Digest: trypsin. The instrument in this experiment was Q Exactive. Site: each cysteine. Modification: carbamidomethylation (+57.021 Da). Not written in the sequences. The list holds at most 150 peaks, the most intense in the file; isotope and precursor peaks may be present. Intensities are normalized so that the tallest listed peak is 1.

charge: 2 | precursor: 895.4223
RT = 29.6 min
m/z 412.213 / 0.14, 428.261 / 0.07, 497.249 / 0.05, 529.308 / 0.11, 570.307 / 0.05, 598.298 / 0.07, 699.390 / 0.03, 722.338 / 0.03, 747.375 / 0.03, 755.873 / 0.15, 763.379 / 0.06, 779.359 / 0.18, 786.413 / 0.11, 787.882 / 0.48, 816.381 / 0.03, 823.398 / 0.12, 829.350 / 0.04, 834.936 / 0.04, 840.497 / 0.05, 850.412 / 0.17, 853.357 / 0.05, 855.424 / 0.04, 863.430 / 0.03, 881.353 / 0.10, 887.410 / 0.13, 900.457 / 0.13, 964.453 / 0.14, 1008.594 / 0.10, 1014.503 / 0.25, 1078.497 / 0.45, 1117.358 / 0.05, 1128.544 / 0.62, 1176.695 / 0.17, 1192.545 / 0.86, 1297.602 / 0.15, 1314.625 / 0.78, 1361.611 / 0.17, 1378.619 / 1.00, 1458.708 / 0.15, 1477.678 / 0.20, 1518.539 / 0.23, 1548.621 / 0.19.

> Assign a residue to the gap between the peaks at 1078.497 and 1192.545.
Gap 114.048: asparagine (N), residue mass 114.043.

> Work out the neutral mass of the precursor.
1788.830 Da, from (m/z − 1.00728) × 2.

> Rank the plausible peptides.
SGAPVWNNNSSM(ox)TVGPR, 99%

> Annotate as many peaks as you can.
m/z 412.213: b(5)
m/z 428.261: y(4)
m/z 497.249: int. PVWN
m/z 529.308: y(5)
m/z 570.307: a(6)
m/z 598.298: b(6)
m/z 755.873: y(14)-CH4SO^2
m/z 763.379: y(7)
m/z 779.359: y(14)-NH3^2
m/z 786.413: y(8)-CH4SO
m/z 787.882: y(14)^2
m/z 823.398: y(15)^2
m/z 850.412: y(8)
m/z 900.457: y(9)-CH4SO
m/z 964.453: y(9)
m/z 1014.503: y(10)-CH4SO
m/z 1078.497: y(10)
m/z 1128.544: y(11)-CH4SO
m/z 1192.545: y(11)
m/z 1314.625: y(12)-CH4SO
m/z 1361.611: y(12)-NH3
m/z 1378.619: y(12)
m/z 1477.678: y(13)

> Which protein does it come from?
Catalase-2 (CAT2, P25819), residues 21 to 37 (not unique: other genes encoding it, 3).

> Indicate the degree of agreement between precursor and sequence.
Calc. m/z 895.4179, error +4.9 ppm.

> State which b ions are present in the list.
b5 and b6.